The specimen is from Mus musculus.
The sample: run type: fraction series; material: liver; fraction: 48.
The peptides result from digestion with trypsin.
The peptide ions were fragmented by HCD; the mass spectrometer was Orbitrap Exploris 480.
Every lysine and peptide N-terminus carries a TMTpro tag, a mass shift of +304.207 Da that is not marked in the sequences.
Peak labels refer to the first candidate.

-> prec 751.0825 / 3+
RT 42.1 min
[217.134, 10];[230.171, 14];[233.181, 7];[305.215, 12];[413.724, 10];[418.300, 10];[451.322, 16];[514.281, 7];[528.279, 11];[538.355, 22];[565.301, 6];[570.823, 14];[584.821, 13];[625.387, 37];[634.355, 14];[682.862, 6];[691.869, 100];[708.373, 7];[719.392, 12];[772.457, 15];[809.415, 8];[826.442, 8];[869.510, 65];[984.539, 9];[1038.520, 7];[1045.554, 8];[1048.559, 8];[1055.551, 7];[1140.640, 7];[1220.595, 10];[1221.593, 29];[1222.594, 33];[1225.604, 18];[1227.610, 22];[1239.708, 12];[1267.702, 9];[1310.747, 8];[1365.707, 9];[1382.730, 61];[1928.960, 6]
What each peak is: 451.322 -> y1, 538.355 -> y2, 625.387 -> y3, 772.457 -> y4, 869.510 -> y5, 984.539 -> y6, 514.281 -> y11^3, 826.442 -> b4, 413.724 -> b4^2, 1055.551 -> b6, 528.279 -> b6^2, 584.821 -> b7^2, 1267.702 -> b8, 634.355 -> b8^2, 1382.730 -> b9, 691.869 -> b9^2, 809.415 -> b4-NH3, 1038.520 -> b6-NH3, 1365.707 -> b9-NH3, 682.862 -> b9-H2O^2, 1239.708 -> a8, 305.215 -> intact tag
Likeliest peptide: SYRDQTIVDPFSSK - 0.99
Modifications: only the fixed ones | Elemental formula: C88[13C]14H161N21[15N]4O31 | Share of listed intensity explained: 67% | Protein's organism: Mus musculus | Neutral mass: 2250.226 Da | Residues the ladder does not order: S1-R3, Q5-T6